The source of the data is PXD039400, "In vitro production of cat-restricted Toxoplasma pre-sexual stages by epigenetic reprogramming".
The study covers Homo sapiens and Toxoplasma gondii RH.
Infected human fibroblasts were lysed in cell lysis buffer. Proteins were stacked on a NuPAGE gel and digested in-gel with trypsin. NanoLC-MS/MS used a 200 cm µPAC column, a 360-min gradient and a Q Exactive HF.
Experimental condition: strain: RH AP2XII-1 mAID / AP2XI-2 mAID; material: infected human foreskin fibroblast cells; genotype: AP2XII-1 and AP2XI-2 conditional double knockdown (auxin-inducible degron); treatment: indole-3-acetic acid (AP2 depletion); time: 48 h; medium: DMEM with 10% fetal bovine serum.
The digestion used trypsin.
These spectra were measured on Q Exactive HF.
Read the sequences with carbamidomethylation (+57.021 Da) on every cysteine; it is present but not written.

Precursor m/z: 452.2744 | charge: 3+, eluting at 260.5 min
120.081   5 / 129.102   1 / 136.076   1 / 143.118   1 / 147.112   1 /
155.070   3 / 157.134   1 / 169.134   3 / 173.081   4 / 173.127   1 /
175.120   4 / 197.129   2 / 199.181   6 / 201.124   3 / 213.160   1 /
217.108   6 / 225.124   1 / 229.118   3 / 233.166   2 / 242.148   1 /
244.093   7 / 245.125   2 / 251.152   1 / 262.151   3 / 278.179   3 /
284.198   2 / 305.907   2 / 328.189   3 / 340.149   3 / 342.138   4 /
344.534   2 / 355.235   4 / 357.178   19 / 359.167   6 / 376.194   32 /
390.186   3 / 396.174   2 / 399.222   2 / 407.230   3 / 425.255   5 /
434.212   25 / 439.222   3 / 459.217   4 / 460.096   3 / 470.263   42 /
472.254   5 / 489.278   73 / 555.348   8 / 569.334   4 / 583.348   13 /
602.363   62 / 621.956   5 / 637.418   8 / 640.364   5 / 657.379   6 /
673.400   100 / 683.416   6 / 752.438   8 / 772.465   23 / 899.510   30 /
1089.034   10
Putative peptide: LIQDIVALLNSR
Estimated confidence: very high
Other contenders: -
Modifications: none
Matched intensity: 70%
Bonds covered: 9 of 11
Source protein: GDA1/CD39 (Nucleoside phosphatase) family protein (TGRH88_066010, A0A7J6JX65)
Residues: 341-352
Taxon: Toxoplasma gondii
Precursor neutral mass: 1353.801 Da
Identified fragments:
120.081   5 unassigned / 129.102   1 unassigned / 136.076   1 unassigned / 143.118   1 unassigned / 147.112   1 unassigned /
155.070   3 unassigned / 157.134   1 unassigned / 169.134   3 unassigned / 173.081   4 unassigned / 173.127   1 unassigned /
175.120   4 y1+ / 197.129   2 unassigned / 199.181   6 a2+ / 201.124   3 DI-CO internal / 213.160   1 IV internal /
217.108   6 unassigned / 225.124   1 unassigned / 229.118   3 DI internal / 233.166   2 unassigned / 242.148   1 IQ internal /
244.093   7 QD internal / 245.125   2 y2-NH3+ / 251.152   1 unassigned / 262.151   3 y2+ / 278.179   3 unassigned /
284.198   2 IVA internal / 305.907   2 unassigned / 328.189   3 DIV internal / 340.149   3 unassigned / 342.138   4 unassigned /
344.534   2 unassigned / 355.235   4 b3+ / 357.178   19 IQD internal / 359.167   6 y3-NH3+ / 376.194   32 y3+ /
390.186   3 unassigned / 396.174   2 unassigned / 399.222   2 DIVA internal / 407.230   3 unassigned / 425.255   5 unassigned /
434.212   25 unassigned / 439.222   3 unassigned / 459.217   4 unassigned / 460.096   3 unassigned / 470.263   42 b4+ /
472.254   5 y4-NH3+ / 489.278   73 y4+ / 555.348   8 a5+ / 569.334   4 unassigned / 583.348   13 b5+ /
602.363   62 y5+ / 621.956   5 unassigned / 637.418   8 unassigned / 640.364   5 unassigned / 657.379   6 unassigned /
673.400   100 y6+ / 683.416   6 unassigned / 752.438   8 unassigned / 772.465   23 y7+ / 899.510   30 unassigned /
1089.034   10 unassigned